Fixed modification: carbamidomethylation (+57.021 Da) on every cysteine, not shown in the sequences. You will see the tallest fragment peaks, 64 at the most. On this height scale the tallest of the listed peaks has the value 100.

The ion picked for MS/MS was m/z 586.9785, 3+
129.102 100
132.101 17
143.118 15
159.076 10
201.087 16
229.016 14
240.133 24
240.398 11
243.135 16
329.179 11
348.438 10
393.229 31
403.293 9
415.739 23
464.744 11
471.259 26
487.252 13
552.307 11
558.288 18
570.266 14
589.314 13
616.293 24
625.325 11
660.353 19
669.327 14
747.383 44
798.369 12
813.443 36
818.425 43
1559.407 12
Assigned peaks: 132.101 y1, 589.314 y5, 660.353 y6, 747.383 y7, 818.425 y8, 813.443 b7, 471.259 b8++, 243.135 y2-H2O, 464.744 y9-H2O++, 240.133 b2-NH3, 625.325 b5-H2O, 159.076 internal-AS, 201.087 internal-AE, 329.179 internal-AEK
Plausible peptides: {"KQKEEGLQASAEKAEL": "very likely, 90%"}
Molecular formula: C74H127N21O28
Monoisotopic mass: 1757.9159 Da
Mass error: -1.3 ppm
Explained intensity: 47%
Cleavages seen: 6 of 15
From protein: Ankyrin-2 (ANK2, Q01484)
Residues: 1713-1728
Measured neutral mass: 1757.914 Da

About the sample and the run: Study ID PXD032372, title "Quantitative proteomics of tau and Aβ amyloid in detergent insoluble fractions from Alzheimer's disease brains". Taxon: Homo sapiens. The sample: material: frontal cortex; clinical group: Alzheimer's disease. Proteolysis: Lys-N. Instrument = Orbitrap Eclipse; fragmentation = HCD.